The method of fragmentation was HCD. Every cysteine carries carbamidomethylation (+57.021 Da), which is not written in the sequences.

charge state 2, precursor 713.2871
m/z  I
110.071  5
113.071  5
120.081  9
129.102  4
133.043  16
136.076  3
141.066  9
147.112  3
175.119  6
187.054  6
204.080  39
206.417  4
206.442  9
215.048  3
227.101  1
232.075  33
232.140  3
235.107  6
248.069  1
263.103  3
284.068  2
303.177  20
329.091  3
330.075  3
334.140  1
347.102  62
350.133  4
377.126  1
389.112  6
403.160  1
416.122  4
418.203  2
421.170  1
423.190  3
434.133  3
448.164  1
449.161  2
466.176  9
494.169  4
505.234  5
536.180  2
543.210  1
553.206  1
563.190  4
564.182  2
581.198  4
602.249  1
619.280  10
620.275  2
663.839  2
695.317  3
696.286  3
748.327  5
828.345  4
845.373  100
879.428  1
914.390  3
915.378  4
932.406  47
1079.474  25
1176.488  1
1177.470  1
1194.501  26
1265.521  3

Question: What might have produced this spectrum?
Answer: {"CADFSPENSDAGR": "99%"}

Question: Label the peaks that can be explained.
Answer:
845.373 → y8
347.102 → b3
932.406 → y9
204.080 → a2
232.075 → b2
1194.501 → y11
1079.474 → y10
303.177 → y3
133.043 → a1
619.280 → y6
120.081 → imm F
466.176 → a4
175.119 → y1
235.107 → int FS
505.234 → y5
748.327 → y7
563.190 → b5-H2O
581.198 → b5
828.345 → y8-NH3
494.169 → b4
350.133 → int DFS
915.378 → y9-NH3
232.140 → y2
329.091 → b3-H2O
263.103 → int DF
423.190 → y8 2+
914.390 → y9-H2O
418.203 → y4
602.249 → y6-NH3
553.206 → a5
1176.488 → y11-H2O
334.140 → int ADF
421.170 → int ADFS
227.101 → int PE
1177.470 → y11-NH3

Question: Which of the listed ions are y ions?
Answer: y1, y2, y3, y4, y5, y6, y7, y8, y9, y10 and y11.

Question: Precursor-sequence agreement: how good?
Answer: Expected m/z 713.2886; deviation -2.1 ppm.

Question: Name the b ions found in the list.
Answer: b2, b3, b4 and b5.